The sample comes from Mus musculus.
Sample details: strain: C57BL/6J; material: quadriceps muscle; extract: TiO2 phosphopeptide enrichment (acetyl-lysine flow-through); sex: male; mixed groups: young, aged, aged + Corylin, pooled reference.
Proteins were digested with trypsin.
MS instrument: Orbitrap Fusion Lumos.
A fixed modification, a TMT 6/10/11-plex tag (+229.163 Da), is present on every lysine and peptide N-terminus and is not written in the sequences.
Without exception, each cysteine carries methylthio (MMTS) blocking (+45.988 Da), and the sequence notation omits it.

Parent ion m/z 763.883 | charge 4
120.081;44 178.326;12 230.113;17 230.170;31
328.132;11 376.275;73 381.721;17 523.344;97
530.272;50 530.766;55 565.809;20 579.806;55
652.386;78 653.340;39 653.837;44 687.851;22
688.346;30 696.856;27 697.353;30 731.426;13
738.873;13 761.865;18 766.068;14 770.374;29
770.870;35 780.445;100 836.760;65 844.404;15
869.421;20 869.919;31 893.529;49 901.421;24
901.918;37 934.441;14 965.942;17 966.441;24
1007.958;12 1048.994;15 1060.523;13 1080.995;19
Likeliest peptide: RAGAEGSSNVFSM(+15.99)FDQ(+0.98)TQIQEFK
Estimated confidence: possible, 55%
Could also be: RAGAEGSSNVFSM(+15.99)FDQTQIQEFK at M+1 (unlikely, 20%); RAGAEGSSN(+0.98)VFSM(+15.99)FDQTQIQEFK (unlikely, 10%); none of these (unlikely, 15%)
Source protein: Myosin regulatory light chain 11 (Myl11, P97457) | Location: 9-31 | Organism: Mus musculus
Fragment annotation, assuming the first:
120.081;44[F immonium] 178.326;12[n/a] 230.113;17[internal TQ] 230.170;31[tag ion]
328.132;11[n/a] 376.275;73[y1] 381.721;17[y4-H2O++] 523.344;97[y2]
530.272;50[b9++] 530.766;55[n/a] 565.809;20[n/a] 579.806;55[b10++]
652.386;78[y3] 653.340;39[b11++] 653.837;44[b11++ 13C] 687.851;22[b12-H2O++]
688.346;30[b12-NH3++] 696.856;27[b12++] 697.353;30[b12++ 13C] 731.426;13[n/a]
738.873;13[n/a] 761.865;18[b13-NH3++] 766.068;14[n/a] 770.374;29[b13++]
770.870;35[b13++ 13C] 780.445;100[y4] 836.760;65[n/a] 844.404;15[n/a]
869.421;20[n/a] 869.919;31[n/a] 893.529;49[y5] 901.421;24[b15++]
901.918;37[b15++ 13C] 934.441;14[n/a] 965.942;17[b16++] 966.441;24[b16++ 13C]
1007.958;12[b17-NH3++] 1048.994;15[n/a] 1060.523;13[n/a] 1080.995;19[n/a]